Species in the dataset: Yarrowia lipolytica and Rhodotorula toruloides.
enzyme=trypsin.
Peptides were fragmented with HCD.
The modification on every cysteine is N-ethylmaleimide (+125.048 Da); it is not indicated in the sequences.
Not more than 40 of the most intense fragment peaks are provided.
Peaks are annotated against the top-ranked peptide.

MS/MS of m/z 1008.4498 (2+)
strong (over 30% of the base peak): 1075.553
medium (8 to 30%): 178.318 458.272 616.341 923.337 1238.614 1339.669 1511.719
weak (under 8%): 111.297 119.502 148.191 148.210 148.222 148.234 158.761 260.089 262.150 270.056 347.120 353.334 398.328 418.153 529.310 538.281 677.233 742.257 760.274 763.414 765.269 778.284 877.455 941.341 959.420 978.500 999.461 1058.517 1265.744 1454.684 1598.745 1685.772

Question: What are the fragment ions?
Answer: 260.089 internal GDS, 262.150 y2, 347.120 internal GDSS, 418.153 b5, 458.272 y4, 529.310 y5, 538.281 y10++, 616.341 y6, 677.233 b8, 760.274 b9-H2O, 763.414 y7, 778.284 b9, 877.455 y8, 923.337 b10-H2O, 941.341 b10, 978.500 y9, 999.461 precursor-H2O++, 1058.517 y10-NH3, 1075.553 y10, 1238.614 y11, 1339.669 y12, 1454.684 y13, 1511.719 y14, 1598.745 y15, 1685.772 y16

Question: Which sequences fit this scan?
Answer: SAGDSSGDTYPTNFSAPVSR
Certainty: 99%

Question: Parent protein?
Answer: BY PROTMAP: gi|647401296|emb|CDR47433.1| RHTO0S14e03642g1_1 [Rhodosporidium toruloides] (FGENESH: predicted gene_2.649, A0A0K3C7E0, Rhodotorula toruloides), residues 430 to 449.